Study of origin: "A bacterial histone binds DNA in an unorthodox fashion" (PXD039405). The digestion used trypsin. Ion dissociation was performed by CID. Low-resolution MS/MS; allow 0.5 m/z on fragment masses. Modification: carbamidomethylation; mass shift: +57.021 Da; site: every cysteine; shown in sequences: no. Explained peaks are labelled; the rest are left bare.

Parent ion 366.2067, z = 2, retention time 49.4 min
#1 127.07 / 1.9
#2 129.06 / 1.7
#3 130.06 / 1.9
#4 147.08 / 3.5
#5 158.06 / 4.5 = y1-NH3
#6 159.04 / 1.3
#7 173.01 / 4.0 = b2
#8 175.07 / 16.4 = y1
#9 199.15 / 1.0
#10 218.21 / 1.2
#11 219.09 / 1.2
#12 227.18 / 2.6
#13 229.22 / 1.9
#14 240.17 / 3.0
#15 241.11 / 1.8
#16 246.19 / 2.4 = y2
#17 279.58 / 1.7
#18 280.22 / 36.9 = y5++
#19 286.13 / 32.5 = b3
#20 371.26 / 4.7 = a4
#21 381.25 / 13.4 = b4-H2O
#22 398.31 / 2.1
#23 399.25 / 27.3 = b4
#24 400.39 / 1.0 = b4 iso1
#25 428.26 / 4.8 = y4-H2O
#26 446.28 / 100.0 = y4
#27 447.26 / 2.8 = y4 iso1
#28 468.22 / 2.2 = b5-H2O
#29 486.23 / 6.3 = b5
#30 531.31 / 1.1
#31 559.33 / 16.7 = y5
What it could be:
  GDILSAR, secure
Modifications: none; Monoisotopic mass: 730.3974 Da; Precursor mass error: +2.0 ppm; Bonds covered: 5 of 6; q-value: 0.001; Protein: Small ribosomal subunit protein uS3 (rpsC, Q6MJ20); Observed mass: 730.399 Da; Order not shown by the fragments: G1-D2